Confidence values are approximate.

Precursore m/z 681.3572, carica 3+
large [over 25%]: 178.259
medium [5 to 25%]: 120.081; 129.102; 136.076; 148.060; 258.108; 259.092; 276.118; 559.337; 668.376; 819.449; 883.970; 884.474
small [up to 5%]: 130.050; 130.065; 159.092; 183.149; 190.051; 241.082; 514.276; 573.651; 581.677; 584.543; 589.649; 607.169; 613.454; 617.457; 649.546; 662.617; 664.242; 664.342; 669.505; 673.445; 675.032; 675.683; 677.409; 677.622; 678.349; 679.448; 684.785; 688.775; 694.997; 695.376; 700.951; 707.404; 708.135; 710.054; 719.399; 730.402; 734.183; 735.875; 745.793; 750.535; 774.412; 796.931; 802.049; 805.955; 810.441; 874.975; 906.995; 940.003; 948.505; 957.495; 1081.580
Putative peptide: KAVIQHFQEKVESLEQE, very likely
Modifications: none
Error: +0.9 ppm
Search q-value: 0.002
Measured neutral mass: 2041.050 Da
Residues whose order the peaks leave open: A2-H6, F7-E9, K10-E12, S13-L14
Peak labels: 120.081 immonium F; 130.050 y1-H2O; 148.060 y1; 258.108 y2-H2O; 259.092 y2-NH3; 276.118 y2; 675.683 precursor-NH3^3; 677.409 b6; 719.399 b12^2; 810.441 b14-H2O^2; 819.449 b14^2; 874.975 b15-H2O^2; 883.970 b15^2; 884.474 b15^2 isotope; 957.495 y16^2; 1081.580 b9

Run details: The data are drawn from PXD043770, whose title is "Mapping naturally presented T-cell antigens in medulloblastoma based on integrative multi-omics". Organism: Homo sapiens. Sample conditions: material: brain tumor tissue; clinical group: medulloblastoma; extract: HLA class II immunoprecipitation (Tü39 and L243). Measurement was carried out with no protease digestion. Precursors were fragmented using HCD; instrument: Orbitrap Fusion Lumos.